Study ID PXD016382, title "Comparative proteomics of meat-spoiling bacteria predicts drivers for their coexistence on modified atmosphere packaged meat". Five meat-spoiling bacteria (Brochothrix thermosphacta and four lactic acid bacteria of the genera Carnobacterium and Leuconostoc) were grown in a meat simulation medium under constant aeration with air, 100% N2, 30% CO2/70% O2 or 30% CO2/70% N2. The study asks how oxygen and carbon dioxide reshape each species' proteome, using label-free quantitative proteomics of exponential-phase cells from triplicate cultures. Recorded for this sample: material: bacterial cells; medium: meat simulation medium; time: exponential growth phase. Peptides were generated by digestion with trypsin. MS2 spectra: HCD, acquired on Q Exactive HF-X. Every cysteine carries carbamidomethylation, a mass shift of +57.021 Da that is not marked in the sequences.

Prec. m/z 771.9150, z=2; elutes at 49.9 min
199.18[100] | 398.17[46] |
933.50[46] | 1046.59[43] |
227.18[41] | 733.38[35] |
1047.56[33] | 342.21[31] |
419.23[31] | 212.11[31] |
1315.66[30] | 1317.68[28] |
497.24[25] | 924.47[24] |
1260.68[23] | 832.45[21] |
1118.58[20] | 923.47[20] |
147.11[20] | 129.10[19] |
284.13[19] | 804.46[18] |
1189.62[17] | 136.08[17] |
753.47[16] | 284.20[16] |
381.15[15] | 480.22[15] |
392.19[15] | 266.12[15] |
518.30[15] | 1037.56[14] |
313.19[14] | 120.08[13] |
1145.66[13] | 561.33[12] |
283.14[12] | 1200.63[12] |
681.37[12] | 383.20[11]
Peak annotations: y1-H2O+ (129.10) | y1+ (147.11) | b2+ (212.11) | b3-NH3+ (266.12) | b3+ (283.14) | internal-PAD (284.13) | b4-NH3+ (381.15) | internal-PADV (383.20) | b4+ (398.17) | b5-NH3+ (480.22) | b5+ (497.24) | y5+ (561.33) | y7+ (733.38) | y8+ (832.45) | y9+ (933.50) | y10+ (1046.59) | y11+ (1145.66) | y12+ (1260.68)
Suggested sequence: NPADVLTVGDSVEVK
Chance of being right: 99%
Modified residues: none
Theoretical neutral mass: 1541.7937 Da
Precursor mass error: +14.1 ppm
Backbone bonds with an ion: 9 of 14
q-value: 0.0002
Stretches of unproven order: N1-P2, G9-D10, S11-V14
Probably mixed in: IIDYLNQYVGTGGK, charge 2, m/z 770.91; its peaks: b2+ (227.18) | b3+ (342.21) | y5+ (419.23) | y6+ (518.30) | y7+ (681.37) | y9+ (923.47)